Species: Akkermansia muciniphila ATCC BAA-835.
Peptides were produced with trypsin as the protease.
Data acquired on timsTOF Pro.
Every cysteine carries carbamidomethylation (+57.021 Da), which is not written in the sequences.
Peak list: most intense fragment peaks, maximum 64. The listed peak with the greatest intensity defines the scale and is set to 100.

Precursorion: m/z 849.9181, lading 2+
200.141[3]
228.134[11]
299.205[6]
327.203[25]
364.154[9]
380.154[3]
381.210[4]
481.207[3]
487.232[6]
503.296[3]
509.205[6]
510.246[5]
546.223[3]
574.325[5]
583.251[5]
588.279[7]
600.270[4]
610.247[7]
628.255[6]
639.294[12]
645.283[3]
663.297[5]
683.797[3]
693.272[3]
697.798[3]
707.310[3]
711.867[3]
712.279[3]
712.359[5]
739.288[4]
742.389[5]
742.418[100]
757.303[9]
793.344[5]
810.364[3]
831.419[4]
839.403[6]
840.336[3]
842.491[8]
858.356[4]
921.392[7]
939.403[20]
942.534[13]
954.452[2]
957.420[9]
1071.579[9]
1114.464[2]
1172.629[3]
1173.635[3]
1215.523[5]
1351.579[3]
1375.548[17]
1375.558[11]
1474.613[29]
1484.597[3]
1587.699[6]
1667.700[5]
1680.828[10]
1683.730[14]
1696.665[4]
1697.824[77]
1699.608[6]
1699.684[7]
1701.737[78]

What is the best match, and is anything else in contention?
1. FESYTETVPAAGASLR - 0.99

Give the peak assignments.
364.154: b3, 503.296: y5, 509.205: b4-H2O, 574.325: y6, 600.270: a5, 610.247: b5-H2O, 628.255: b5, 711.867: y14 2+, 739.288: b6-H2O, 742.418: y8, 757.303: b6, 840.336: b7-H2O, 858.356: b7, 939.403: b8-H2O, 942.534: y10, 957.420: b8, 1071.579: y11, 1172.629: y12, 1173.635: y12 M+1

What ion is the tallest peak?
The peak at m/z 742.418 is assigned to y8, which represents the last 8 residues (PAAGASLR), charge 1+.